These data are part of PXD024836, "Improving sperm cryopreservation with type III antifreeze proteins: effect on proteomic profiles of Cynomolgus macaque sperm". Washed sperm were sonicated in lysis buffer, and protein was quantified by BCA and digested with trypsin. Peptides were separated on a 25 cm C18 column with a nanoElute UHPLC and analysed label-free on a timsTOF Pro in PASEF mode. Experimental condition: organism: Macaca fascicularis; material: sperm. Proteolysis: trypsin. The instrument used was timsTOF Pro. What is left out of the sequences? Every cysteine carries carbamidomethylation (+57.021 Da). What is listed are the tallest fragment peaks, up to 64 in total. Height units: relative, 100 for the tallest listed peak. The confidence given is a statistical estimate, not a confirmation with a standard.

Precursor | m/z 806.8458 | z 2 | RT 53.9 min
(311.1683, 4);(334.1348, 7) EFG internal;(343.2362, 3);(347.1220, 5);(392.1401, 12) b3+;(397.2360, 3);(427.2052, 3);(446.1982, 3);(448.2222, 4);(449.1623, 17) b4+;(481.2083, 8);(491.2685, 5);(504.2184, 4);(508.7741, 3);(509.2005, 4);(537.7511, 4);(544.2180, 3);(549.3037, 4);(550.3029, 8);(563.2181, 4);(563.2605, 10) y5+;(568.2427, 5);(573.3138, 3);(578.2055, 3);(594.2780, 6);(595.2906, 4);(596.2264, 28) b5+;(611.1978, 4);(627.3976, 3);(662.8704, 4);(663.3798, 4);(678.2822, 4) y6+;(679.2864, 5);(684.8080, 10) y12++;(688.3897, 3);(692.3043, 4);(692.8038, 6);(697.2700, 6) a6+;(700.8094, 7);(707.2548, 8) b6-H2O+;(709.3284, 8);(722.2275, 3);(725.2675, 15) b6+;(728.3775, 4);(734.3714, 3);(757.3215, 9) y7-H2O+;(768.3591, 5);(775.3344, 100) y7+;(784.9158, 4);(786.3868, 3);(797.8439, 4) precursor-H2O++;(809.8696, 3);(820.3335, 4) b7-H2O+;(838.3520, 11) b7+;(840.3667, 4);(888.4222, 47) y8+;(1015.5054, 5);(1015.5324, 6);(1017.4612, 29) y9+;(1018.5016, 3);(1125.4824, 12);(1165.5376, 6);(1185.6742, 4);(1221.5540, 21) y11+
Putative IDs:
1. DEFGFEIPDTDAEK 99%
Formula: C71H101N15O28
Precursor error: -10.5 ppm
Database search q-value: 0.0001
Observed mass: 1611.677 Da